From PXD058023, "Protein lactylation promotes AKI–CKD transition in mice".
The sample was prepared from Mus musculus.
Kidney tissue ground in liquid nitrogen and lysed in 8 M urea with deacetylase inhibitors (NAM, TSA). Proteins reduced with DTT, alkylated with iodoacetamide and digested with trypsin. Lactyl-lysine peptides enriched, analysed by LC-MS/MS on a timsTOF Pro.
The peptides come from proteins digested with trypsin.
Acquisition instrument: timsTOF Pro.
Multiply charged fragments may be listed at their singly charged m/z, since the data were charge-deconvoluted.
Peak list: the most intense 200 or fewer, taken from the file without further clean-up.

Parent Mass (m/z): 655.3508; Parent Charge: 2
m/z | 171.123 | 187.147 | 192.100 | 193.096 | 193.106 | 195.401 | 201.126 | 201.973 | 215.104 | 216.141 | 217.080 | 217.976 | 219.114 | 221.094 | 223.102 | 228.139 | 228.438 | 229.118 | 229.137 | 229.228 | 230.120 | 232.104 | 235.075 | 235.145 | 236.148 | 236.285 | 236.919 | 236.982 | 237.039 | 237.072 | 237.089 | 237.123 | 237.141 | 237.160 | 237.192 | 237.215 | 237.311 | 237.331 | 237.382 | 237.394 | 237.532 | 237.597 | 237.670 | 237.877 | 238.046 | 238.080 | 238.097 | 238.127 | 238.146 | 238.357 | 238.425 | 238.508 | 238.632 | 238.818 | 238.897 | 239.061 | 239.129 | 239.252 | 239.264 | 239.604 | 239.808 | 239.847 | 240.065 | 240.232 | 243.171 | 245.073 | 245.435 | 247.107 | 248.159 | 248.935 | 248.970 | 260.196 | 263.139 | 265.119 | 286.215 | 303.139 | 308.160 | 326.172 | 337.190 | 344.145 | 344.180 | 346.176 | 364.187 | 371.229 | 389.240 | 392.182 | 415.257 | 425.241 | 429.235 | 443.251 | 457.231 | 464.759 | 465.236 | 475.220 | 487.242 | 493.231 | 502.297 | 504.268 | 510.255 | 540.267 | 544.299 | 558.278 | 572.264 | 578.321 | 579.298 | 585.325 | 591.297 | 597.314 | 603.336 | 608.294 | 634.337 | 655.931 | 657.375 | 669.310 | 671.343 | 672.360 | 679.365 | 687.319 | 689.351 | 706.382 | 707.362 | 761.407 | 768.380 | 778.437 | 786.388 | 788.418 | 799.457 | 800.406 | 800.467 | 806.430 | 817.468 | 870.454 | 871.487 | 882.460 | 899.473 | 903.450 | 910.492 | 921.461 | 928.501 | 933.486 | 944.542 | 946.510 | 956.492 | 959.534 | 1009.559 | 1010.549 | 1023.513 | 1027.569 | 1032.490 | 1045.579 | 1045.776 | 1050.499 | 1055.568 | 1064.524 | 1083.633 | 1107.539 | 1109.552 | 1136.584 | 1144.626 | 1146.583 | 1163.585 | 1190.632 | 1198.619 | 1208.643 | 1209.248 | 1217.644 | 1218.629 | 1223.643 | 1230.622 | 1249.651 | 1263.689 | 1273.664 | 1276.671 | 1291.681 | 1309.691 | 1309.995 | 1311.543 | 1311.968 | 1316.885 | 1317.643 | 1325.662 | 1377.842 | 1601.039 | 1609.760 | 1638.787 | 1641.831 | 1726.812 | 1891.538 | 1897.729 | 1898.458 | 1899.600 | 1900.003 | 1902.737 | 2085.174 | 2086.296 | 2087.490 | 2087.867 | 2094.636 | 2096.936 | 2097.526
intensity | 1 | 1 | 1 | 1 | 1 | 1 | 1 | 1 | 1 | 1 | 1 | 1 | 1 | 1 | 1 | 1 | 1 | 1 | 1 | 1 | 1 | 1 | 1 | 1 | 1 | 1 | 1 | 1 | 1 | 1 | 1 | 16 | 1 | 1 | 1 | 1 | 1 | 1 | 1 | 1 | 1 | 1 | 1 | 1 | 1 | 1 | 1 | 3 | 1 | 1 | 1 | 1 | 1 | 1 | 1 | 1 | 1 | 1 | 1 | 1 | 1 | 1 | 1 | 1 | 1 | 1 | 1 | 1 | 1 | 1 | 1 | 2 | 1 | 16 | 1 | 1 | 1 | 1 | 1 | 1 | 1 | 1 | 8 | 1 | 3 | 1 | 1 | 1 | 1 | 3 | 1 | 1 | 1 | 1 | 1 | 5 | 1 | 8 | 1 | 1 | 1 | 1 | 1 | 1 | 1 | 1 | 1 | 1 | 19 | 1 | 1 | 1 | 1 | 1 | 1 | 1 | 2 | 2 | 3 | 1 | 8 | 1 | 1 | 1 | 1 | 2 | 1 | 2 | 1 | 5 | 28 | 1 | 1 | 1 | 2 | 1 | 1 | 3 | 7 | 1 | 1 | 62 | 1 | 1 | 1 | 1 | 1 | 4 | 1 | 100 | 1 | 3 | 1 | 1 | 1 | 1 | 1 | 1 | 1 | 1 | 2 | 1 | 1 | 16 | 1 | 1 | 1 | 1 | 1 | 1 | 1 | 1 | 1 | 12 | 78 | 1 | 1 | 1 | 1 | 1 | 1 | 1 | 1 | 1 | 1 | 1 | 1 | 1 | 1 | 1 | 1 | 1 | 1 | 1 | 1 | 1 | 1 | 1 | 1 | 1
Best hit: TYVEK[+86.0368]VDELK, fairly high
PTMs: hydroxyisobutyrylation on K5
Elemental formula: C59H96N12O21
Monoisotopic mass: 1308.6813 Da
Precursor mass error: +4.4 ppm
Matched intensity: 89%
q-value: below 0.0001
Organism: Mus musculus
Order not fixed by the main ion series: none
Interpreted peaks:
m/z 1045.579: y8
m/z 1309.691: precursor
m/z 946.510: y7
m/z 817.468: y6
m/z 603.336: y5
m/z 237.123: a2
m/z 1208.643: y9
m/z 265.119: b2
m/z 504.268: y4
m/z 364.187: b3
m/z 707.362: b5
m/z 928.501: y7-18
m/z 493.231: b4
m/z 806.430: b6
m/z 1027.569: y8-18
m/z 443.251: internal-VEK[+86.0368]
m/z 689.351: b5-18
m/z 1050.499: b8
m/z 921.461: b7
m/z 389.240: y3
m/z 788.418: b6-18
m/z 1163.585: b9
m/z 679.365: a5
m/z 260.196: y2
m/z 465.236: a4
m/z 558.278: internal-EK[+86.0368]VD
m/z 1190.632: y9-18
m/z 371.229: y3-18
m/z 475.220: b4-18
m/z 778.437: a6
m/z 326.172: internal-EK[+86.0368]-18
m/z 425.241: internal-VEK[+86.0368]-18
m/z 344.180: internal-EK[+86.0368]
m/z 1032.490: b8-18
m/z 344.145: internal-VDE
m/z 429.235: internal-K[+86.0368]VD
m/z 585.325: y5-18
m/z 464.759: y7-18(2+)
m/z 346.176: b3-18
m/z 799.457: y6-18
m/z 457.231: internal-VDEL
m/z 263.139: internal-YV
m/z 903.450: b7-18
m/z 235.145: internal-YV-28
m/z 392.182: internal-YVE
m/z 487.242: y4-17
m/z 229.118: internal-VE
m/z 247.107: b2-18
m/z 236.148: internal-YV-28 isotope
m/z 243.171: y2-17
m/z 215.104: internal-VD
m/z 230.120: internal-VE isotope